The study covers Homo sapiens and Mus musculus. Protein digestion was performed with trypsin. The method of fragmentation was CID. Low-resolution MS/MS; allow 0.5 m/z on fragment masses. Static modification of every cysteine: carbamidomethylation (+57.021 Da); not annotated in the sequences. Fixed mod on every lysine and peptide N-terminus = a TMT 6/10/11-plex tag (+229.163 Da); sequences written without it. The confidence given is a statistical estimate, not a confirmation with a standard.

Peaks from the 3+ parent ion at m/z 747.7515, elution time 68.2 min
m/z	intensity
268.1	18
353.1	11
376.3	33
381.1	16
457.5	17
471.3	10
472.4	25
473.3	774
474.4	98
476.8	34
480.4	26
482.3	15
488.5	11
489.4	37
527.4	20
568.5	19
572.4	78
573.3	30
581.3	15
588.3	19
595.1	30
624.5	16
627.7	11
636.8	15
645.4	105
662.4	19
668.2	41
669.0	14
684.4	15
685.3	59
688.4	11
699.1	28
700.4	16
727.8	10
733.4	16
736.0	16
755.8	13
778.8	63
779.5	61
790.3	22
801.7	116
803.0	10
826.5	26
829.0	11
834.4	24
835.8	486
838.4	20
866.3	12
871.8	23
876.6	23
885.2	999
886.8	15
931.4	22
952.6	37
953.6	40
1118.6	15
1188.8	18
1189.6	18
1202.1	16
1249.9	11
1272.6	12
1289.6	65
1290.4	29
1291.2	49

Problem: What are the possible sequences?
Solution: LEGEDSAQETPIGLVPK (0.99)

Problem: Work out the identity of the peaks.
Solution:
- y1, 376.3
- y2, 473.3
- y3, 572.4
- y7, 952.6
- y7(2+), 476.8
- y8(2+), 527.4
- b2, 472.4
- b7, 931.4
- b10, 1289.6
- b10(2+), 645.4
- b13(2+), 778.8
- b14(2+), 835.8
- b15(2+), 885.2
- b14-H2O(2+), 826.5
- y2 isotope, 474.4
- y3 isotope, 573.3
- b10 isotope, 1290.4

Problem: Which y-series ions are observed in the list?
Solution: y1, y2, y3, y7 and y8.

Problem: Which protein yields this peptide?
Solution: Phosphoenolpyruvate carboxykinase [GTP], mitochondrial (Pck2, Q8BH04, Mus musculus), residues 562 to 578.

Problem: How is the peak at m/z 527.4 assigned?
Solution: Ion: y8(2+). m/z: 527.4. Corresponds to the last 8 residues (TPIGLVPK), charge 2+.